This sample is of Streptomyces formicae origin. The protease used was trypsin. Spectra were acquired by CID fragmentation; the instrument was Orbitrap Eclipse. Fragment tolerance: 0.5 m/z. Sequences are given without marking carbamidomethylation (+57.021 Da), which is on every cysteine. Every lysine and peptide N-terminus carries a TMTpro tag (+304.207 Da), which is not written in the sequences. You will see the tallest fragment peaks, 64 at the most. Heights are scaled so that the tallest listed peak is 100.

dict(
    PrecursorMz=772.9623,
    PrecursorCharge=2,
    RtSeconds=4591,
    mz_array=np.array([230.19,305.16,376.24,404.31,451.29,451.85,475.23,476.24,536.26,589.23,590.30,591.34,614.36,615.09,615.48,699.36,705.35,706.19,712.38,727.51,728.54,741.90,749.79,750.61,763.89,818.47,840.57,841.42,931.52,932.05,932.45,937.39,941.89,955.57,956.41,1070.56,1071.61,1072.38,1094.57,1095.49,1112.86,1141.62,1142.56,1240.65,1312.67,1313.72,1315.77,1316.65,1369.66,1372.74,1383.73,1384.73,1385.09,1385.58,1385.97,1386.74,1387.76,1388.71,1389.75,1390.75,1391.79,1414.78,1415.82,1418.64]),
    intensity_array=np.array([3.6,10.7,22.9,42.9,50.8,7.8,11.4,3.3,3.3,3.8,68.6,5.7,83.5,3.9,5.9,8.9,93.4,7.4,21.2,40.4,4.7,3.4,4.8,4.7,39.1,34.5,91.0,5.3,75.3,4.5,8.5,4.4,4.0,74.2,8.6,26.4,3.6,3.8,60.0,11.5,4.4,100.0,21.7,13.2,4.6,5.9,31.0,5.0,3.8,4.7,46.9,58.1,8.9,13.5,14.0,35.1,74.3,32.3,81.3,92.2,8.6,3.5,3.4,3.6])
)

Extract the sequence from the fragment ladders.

At charge 2+, a precursor m/z of 772.9623 gives a neutral mass of 1543.910 Da.

y ions read from the C-terminal end; the starting point is water plus a proton (19.018):
y1 451.29: +432.27 = K(+304.21)
y2 614.36: +163.07 = Y
y3 727.51: +113.15 = L/I
y4 840.57: +113.06 = L/I
y5 955.57: +115.00 = D
y6 1070.56: +114.99 = D
y7 1141.62: +71.06 = A
From the final y ion to the full peptide (MH+): 403.30 = V with the terminal +304.21

The b-ion series, read from the N-terminus, with a start of 1.007 (one proton):
b1 404.31: +403.30 = V with the terminal +304.21
b2 475.23: +70.92 = A
b3 590.30: +115.07 = D
b4 705.35: +115.05 = D
b5 818.47: +113.12 = L/I
b6 931.52: +113.05 = L/I
b7 1094.57: +163.05 = Y
Gap from the last b ion to MH+ - H2O: 432.34 = K(+304.21)

Peptide matched to the spectrum: VADDLLYK, computed mass 1543.911 Da. These steps cannot tell L from I.

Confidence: confident
Peak assignments: 376.24 a(1), 404.31 b(1), 451.29 y(1), 475.23 b(2), 476.24 b(2) iso1, 590.30 b(3), 591.34 b(3) iso1, 614.36 y(2), 705.35 b(4), 706.19 b(4) iso1, 727.51 y(3), 728.54 y(3) iso1, 763.89 precursor-H2O++, 818.47 b(5), 840.57 y(4), 841.42 y(4) iso1, 931.52 b(6), 955.57 y(5), 956.41 y(5) iso1, 1070.56 y(6), 1071.61 y(6) iso1, 1094.57 b(7), 1095.49 b(7) iso1, 1141.62 y(7), 1142.56 y(7) iso1